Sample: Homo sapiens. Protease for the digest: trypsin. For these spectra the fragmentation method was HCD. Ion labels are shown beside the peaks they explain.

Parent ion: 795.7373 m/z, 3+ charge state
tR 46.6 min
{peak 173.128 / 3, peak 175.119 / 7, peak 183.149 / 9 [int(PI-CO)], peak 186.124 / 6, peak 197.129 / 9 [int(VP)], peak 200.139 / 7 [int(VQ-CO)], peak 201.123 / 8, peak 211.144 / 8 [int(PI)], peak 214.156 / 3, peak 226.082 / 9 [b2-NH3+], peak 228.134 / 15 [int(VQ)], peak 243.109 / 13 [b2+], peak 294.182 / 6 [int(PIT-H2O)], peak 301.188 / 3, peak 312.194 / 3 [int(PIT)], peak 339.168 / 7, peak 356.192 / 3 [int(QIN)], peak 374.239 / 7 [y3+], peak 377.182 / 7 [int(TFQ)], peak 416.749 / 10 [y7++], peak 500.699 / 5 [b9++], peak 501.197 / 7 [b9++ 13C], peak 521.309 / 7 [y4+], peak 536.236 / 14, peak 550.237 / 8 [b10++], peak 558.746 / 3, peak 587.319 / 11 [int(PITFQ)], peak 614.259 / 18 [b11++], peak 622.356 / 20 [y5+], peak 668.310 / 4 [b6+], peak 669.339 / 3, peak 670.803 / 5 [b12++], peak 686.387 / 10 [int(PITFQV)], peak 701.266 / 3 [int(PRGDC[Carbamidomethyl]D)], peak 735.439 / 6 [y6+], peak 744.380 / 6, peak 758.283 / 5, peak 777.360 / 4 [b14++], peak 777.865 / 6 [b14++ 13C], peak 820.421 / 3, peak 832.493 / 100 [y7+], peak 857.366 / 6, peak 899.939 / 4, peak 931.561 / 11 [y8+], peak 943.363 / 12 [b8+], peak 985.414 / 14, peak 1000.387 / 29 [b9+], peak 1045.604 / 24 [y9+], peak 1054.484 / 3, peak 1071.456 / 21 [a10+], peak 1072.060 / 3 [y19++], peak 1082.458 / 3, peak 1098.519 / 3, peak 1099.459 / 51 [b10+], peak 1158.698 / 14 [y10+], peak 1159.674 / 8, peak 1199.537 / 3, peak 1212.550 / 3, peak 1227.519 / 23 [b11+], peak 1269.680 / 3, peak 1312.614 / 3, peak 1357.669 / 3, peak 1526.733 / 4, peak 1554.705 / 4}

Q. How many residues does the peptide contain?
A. 21 residues.

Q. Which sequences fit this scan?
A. NQPRGDC[Carbamidomethyl]DGVQINVPITFQVK, 99%